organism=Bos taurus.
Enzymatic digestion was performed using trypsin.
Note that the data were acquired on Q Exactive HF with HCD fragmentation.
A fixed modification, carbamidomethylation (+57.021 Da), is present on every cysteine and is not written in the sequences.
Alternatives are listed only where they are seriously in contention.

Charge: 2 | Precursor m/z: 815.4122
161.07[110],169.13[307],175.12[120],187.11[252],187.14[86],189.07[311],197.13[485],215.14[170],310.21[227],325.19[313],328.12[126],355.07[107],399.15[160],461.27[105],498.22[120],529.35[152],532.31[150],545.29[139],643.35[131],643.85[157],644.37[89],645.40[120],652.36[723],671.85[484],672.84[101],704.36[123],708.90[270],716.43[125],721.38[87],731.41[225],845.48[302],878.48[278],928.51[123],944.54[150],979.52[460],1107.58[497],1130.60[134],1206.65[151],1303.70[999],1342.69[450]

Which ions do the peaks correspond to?
* 161.07 = a2
* 187.11 = y2-NH3
* 189.07 = b2
* 328.12 = int. PDD
* 399.15 = int. PDDA
* 461.27 = y5
* 498.22 = int. PDDAV
* 532.31 = y6
* 645.40 = y7
* 671.85 = y14++
* 716.43 = y8
* 721.38 = y15++
* 845.48 = y9
* 944.54 = y10
* 1130.60 = y12
* 1342.69 = y14

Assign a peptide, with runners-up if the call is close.
GMVPDDAVEALAGSLGK
Certainty: high, 99%

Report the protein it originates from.
Calpastatin (Q9XSX1), residues 498 to 514 (other genes whose proteins hold it: 1).